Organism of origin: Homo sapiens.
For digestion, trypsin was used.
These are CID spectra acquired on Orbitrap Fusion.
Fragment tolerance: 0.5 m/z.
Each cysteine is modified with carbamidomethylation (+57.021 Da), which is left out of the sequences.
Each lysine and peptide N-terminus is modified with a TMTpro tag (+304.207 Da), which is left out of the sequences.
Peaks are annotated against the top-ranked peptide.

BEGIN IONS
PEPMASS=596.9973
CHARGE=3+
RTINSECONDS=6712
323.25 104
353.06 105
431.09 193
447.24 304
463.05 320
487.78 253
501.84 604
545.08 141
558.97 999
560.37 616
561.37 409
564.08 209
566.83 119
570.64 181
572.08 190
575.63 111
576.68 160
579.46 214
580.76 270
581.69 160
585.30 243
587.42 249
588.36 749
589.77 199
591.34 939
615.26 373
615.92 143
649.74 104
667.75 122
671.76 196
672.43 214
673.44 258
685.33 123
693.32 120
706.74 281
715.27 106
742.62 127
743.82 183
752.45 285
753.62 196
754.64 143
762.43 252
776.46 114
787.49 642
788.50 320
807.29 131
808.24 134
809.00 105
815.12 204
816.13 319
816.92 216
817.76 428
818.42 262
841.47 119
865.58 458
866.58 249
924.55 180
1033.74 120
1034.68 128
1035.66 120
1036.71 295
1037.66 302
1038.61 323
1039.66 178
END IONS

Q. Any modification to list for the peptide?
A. No reportable modification.

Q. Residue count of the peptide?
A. Its length is 13 residues.

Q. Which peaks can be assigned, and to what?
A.
y4+	447.24
y5+ +L	560.37
y6+ +I	673.44
y7+ +N	787.49
y8+ +H	924.55
y8++	463.05
y9+ +I	1037.66
y12++ +TSC	693.32
b4+	752.45
b5+ +I	865.58
b6++ +H	501.84
b7++ +N	558.97
b8++ +I	615.26
b12++	808.24
precursor-H2O+++	591.34
y7+ isotope	788.50
b5+ isotope	866.58

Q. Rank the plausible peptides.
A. VTSCIHNILSGQR (0.99)